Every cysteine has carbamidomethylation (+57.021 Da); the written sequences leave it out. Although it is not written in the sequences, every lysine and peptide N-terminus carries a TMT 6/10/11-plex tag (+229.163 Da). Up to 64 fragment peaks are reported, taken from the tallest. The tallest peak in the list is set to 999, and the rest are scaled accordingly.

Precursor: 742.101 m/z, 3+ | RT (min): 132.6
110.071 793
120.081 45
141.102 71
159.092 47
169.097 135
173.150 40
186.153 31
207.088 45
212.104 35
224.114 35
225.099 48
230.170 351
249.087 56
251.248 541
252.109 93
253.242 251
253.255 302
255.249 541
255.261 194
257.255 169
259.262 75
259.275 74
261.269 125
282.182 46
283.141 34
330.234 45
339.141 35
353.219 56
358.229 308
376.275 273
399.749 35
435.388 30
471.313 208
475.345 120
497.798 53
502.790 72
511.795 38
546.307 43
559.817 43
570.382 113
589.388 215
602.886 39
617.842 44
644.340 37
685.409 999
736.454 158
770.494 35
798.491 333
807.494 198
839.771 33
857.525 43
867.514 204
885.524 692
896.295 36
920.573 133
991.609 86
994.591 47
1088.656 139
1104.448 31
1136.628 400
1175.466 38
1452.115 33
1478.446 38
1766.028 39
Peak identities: 110.07 (imm. H) | 120.08 (imm. F) | 141.10 (int(PA-CO)) | 169.10 (int(PA)) | 207.09 (int(SH-H2O)) | 212.10 (int(NP)) | 224.11 (int(HN-CO)) | 225.10 (int(SH)) | 230.17 (cleaved tag) | 252.11 (int(HN)) | 282.18 (int(PAL)) | 283.14 (int(NPA)) | 330.23 (a1) | 339.14 (int(SHN)) | 353.22 (int(PALA)) | 358.23 (b1) | 376.28 (y1) | 471.31 (b2) | 475.35 (y2) | 502.79 (b7-H2O++) | 511.80 (b7++) | 559.82 (b8-H2O++) | 570.38 (b3) | 589.39 (y3) | 685.41 (b4) | 736.45 (y4) | 770.49 (a5) | 798.49 (b5) | 807.49 (y5) | 857.53 (a6) | 867.51 (b6-H2O) | 885.52 (b6) | 920.57 (y6) | 991.61 (y7) | 1088.66 (y8) | 1136.63 (b8)
Candidate peptides:
1. QIVDISHNPALAFNVK, 0.99
Chemical formula: C96[13C]8H168N24[15N]2O27
Calculated mass: 2223.2781 Da
Bond coverage: 15 of 15

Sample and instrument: Taxonomy: Cyprinodon variegatus. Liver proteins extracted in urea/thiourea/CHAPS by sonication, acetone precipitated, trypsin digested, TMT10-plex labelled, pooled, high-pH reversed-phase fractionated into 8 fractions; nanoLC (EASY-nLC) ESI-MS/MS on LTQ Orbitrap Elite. Enzyme: trypsin. The peptides were measured on LTQ Orbitrap Elite.